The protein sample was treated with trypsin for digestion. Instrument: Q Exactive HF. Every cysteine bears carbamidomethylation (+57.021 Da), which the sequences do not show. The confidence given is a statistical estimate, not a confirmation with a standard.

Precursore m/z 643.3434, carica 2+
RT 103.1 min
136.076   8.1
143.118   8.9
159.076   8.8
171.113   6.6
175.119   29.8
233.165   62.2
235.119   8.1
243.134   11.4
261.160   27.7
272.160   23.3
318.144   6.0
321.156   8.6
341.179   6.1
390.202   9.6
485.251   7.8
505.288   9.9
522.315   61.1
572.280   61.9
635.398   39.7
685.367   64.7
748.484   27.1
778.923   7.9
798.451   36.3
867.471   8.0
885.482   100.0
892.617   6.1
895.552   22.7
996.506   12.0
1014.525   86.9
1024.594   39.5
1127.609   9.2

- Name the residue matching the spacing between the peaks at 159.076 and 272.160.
  The two peaks differ by 113.084; this matches leucine or isoleucine (L/I), residue mass 113.084.

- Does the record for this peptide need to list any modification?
  None.

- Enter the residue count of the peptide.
  11 residues.

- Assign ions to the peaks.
  136.076 = Y immonium, 143.118 = int. GL-CO, 159.076 = b2, 171.113 = int. GL, 175.119 = y1, 243.134 = int. LE, 272.160 = b3, 321.156 = y2-NH3, 485.251 = y3, 572.280 = y4, 685.367 = y5, 798.451 = y6, 867.471 = y7-H2O, 885.482 = y7, 996.506 = y8-H2O, 1014.525 = y8, 1127.609 = y9

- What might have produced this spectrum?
  TGLESLLSFYR - almost certain, 99%

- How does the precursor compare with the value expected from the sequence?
  Since the calculated m/z is 643.3430, the error works out to +0.7 ppm.

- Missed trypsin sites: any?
  There are none.